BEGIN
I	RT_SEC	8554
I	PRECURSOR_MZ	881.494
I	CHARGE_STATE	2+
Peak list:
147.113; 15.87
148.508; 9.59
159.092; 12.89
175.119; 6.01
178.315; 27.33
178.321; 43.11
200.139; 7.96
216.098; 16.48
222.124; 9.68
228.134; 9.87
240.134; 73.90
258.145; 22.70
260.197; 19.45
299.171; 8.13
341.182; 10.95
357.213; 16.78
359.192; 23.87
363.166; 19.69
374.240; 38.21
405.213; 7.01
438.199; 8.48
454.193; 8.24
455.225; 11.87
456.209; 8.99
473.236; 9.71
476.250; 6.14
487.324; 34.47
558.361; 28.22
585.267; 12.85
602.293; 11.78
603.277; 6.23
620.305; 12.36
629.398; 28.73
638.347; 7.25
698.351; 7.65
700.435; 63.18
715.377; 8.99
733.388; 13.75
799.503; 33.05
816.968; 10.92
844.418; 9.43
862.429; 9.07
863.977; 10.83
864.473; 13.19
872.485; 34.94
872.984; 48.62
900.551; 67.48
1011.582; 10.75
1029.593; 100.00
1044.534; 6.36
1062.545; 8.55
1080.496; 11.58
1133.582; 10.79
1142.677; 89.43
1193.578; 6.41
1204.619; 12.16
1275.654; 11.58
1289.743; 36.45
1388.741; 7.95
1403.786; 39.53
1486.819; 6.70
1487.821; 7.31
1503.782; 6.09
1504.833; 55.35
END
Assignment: EKTNFLETVAAALNLK
ID confidence: near certain
Share of listed intensity explained: 85% | Backbone bonds with an ion: 15 of 15 | Stretches of unproven order: none
Explained peaks: 147.113 = y_1 | 200.139 = int. LN-CO | 216.098 = int. TN | 228.134 = int. LN | 240.134 = b_2-H2O | 258.145 = b_2 | 260.197 = y_2 | 299.171 = int. ALN | 341.182 = b_3-H2O | 357.213 = y_3-NH3 | 359.192 = b_3 | 363.166 = int. TNF | 374.240 = y_3 | 455.225 = b_4-H2O | 456.209 = b_4-NH3 | 473.236 = b_4 | 476.250 = int. TNFL | 487.324 = y_4 | 558.361 = y_5 | 602.293 = b_5-H2O | 603.277 = b_5-NH3 | 620.305 = b_5 | 629.398 = y_6 | 700.435 = y_7 | 715.377 = b_6-H2O | 733.388 = b_6 | 799.503 = y_8 | 816.968 = y_15++ | 844.418 = b_7-H2O | 862.429 = b_7 | 872.485 = precursor-H2O++ | 872.984 = precursor-NH3++ | 900.551 = y_9 | 1011.582 = y_10-H2O | 1029.593 = y_10 | 1044.534 = b_9-H2O | 1062.545 = b_9 | 1133.582 = b_10 | 1142.677 = y_11 | 1204.619 = b_11 | 1275.654 = b_12 | 1289.743 = y_12 | 1388.741 = b_13 | 1403.786 = y_13 | 1486.819 = y_14-H2O | 1487.821 = y_14-NH3 | 1504.833 = y_14

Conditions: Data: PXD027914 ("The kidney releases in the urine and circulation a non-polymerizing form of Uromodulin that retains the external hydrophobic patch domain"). Conditions of this sample: organism: Homo sapiens; method: Orbitrap Fusion Lumos, trypsin digest, EThcD. Digestion was done with trypsin. Fragmentation was carried out by HCD.